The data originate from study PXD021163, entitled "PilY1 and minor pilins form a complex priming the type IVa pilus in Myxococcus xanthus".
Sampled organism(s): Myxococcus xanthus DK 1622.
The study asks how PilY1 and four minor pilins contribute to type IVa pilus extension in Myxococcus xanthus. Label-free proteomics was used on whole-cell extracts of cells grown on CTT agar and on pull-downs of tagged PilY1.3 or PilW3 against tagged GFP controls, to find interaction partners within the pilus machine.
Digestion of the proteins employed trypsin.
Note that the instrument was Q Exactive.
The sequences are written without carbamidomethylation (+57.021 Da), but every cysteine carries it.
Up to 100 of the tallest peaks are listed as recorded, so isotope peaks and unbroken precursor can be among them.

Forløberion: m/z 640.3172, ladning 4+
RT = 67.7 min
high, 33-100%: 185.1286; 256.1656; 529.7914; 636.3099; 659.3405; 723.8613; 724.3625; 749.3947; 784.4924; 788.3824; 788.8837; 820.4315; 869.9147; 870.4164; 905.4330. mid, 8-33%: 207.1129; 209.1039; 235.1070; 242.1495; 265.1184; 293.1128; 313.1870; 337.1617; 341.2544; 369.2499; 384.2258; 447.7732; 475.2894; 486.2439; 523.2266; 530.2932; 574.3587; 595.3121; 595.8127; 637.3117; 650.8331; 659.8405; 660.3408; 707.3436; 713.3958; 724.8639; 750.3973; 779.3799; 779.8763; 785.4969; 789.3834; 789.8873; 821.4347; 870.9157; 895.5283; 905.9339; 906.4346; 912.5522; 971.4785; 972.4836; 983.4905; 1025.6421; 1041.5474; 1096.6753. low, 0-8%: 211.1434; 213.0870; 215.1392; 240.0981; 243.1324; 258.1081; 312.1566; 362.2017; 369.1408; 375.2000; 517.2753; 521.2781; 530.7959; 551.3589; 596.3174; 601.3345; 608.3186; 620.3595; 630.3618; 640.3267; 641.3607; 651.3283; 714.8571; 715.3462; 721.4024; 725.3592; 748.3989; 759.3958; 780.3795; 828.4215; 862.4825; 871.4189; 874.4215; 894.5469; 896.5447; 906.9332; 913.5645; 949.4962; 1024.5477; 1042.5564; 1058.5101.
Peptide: AHQGELLAYEEQMPGRFPTLDR
Confidence: 99%
Could also be: n/a
Calculated mass: 2557.2384 Da | Protein match: Beta-hydroxylase, aspartyl/asparaginyl family (MXAN_4419, Q1D433) | Taxon: Myxococcus xanthus | Order not fixed by the main ion series: A1-H2, G4-E5, P14-R16, P18-R22
Fragment assignments:
529.7914 y9 2+
636.3099 b6
788.3824 y13 2+
723.8613 y12 2+
749.3947 b7
869.9147 y14 2+
788.8837 y13 2+ isotope
870.4164 y14 2+ isotope
724.3625 y12 2+ isotope
820.4315 b8
905.4330 y15 2+
659.3405 y11 2+
905.9339 y15 2+ isotope
530.2932 y9 2+ isotope
595.3121 y10 2+
870.9157 y14 2+ 2nd isotope
659.8405 y11 2+ isotope
523.2266 b5
789.3834 y13 2+ 2nd isotope
750.3973 b7 isotope
906.4346 y15 2+ 2nd isotope
724.8639 y12 2+ 2nd isotope
821.4347 b8 isotope
637.3117 b6 isotope
595.8127 y10 2+ isotope
779.8763 y13-NH3 2+
207.1129 internal AY-CO
1041.5474 y9-NH3
265.1184 internal YE-CO
293.1128 internal YE
779.3799 y13-H2O 2+
660.3408 y11 2+ 2nd isotope
209.1039 b2
650.8331 y11-NH3 2+
789.8873 y13 2+ 3rd isotope
337.1617 b3
235.1070 internal AY
983.4905 b9
530.7959 y9 2+ 2nd isotope
601.3345 y5
871.4189 y14 2+ 3rd isotope
608.3186 a6
215.1392 internal TL
714.8571 y12-H2O 2+
375.2000 b7 2+
715.3462 y12-NH3 2+
748.3989 y6
521.2781 y9-NH3 2+
1042.5564 y9-NH3 isotope
596.3174 y10 2+ 2nd isotope
906.9332 y15 2+ 3rd isotope
725.3592 y12 2+ 3rd isotope
240.0981 internal EQ-H2O
243.1324 internal EL
721.4024 a7
258.1081 internal EQ
780.3795 y13-NH3 2+ isotope
Likely interfering peptide: ALAIQPIVLQSK, charge 2, m/z 640.90; its peaks: b2 185.1286, b3 256.1656, y3 362.2017, b4 369.2499, y4 475.2894, y5 574.3587, y7 784.4924, y8 912.5522, y9 1025.6421, y10 1096.6753